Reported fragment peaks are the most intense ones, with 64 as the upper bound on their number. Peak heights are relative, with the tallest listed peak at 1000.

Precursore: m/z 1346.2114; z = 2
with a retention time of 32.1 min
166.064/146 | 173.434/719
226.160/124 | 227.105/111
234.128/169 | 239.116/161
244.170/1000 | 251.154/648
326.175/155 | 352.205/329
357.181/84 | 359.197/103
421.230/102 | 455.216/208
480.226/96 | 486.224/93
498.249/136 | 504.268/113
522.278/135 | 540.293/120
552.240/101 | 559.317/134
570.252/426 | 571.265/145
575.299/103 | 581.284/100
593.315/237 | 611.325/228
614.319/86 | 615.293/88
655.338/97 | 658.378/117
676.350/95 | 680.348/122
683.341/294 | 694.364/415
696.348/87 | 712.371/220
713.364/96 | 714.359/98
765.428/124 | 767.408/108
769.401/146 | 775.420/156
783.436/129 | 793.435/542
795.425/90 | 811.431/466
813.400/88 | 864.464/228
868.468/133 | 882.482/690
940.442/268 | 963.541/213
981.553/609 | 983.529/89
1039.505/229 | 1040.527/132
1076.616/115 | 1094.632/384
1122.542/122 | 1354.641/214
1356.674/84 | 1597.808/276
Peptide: IHTSTATVAVLPEVEDIQEVTVDPK
Chance of being right: 0.99
PTMs: none; Monoisotopic mass: 2690.4014 Da; Error: +2.5 ppm; Explained intensity: 62%; Bonds covered: 13 of 24; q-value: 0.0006; Protein match: Peptide chain release factor 1 (prfA, Q8R5W0); Neutral mass: 2690.408 Da; Order not shown by the fragments: I1-H2, S4-T5, P12-E19, T21-V22, P24-K25
Fragment annotation:
166.064/146 = ? | 173.434/719 = ?
226.160/124 = y(2)-H2O | 227.105/111 = int PE
234.128/169 = ? | 239.116/161 = int HT
244.170/1000 = y(2) | 251.154/648 = b(2)
326.175/155 = int PEV | 352.205/329 = b(3)
357.181/84 = int DIQ | 359.197/103 = y(3)
421.230/102 = b(4)-H2O | 455.216/208 = ?
480.226/96 = ? | 486.224/93 = int EDIQ
498.249/136 = ? | 504.268/113 = ?
522.278/135 = b(5)-H2O | 540.293/120 = b(5)
552.240/101 = ? | 559.317/134 = y(5)
570.252/426 = int PEVED | 571.265/145 = ?
575.299/103 = ? | 581.284/100 = ?
593.315/237 = b(6)-H2O | 611.325/228 = b(6)
614.319/86 = ? | 615.293/88 = ?
655.338/97 = ? | 658.378/117 = y(6)
676.350/95 = ? | 680.348/122 = ?
683.341/294 = ? | 694.364/415 = b(7)-H2O
696.348/87 = ? | 712.371/220 = b(7)
713.364/96 = ? | 714.359/98 = ?
765.428/124 = ? | 767.408/108 = ?
769.401/146 = ? | 775.420/156 = ?
783.436/129 = ? | 793.435/542 = b(8)-H2O
795.425/90 = ? | 811.431/466 = b(8)
813.400/88 = ? | 864.464/228 = b(9)-H2O
868.468/133 = ? | 882.482/690 = b(9)
940.442/268 = ? | 963.541/213 = b(10)-H2O
981.553/609 = b(10) | 983.529/89 = ?
1039.505/229 = ? | 1040.527/132 = ?
1076.616/115 = b(11)-H2O | 1094.632/384 = b(11)
1122.542/122 = ? | 1354.641/214 = ?
1356.674/84 = ? | 1597.808/276 = y(14)

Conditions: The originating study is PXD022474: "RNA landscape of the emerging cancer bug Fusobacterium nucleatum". Source species: Fusobacterium nucleatum subsp. nucleatum ATCC 23726. Experimental condition: strain: ATCC 23726. Protein digestion was performed with trypsin. Recorded with HCD fragmentation (instrument: Orbitrap Fusion).